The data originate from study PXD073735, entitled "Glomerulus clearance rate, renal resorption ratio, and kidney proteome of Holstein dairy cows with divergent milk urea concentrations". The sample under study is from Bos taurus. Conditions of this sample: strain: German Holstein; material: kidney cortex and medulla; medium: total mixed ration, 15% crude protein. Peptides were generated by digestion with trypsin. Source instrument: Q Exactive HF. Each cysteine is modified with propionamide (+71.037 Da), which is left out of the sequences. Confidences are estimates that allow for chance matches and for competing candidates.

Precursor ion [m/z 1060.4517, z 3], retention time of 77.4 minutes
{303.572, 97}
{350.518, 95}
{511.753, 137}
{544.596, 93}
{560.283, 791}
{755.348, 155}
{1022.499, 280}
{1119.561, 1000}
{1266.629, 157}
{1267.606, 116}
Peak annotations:
755.348 → y(6)
1022.499 → y(9)
511.753 → y(9)^2
1119.561 → y(10)
560.283 → y(10)^2
1266.629 → y(11)
Leading candidate: NWCEEQYSGGCYTSYFPPGIMTQYGR (confidence 0.60)
Neutral mass: 3178.333 Da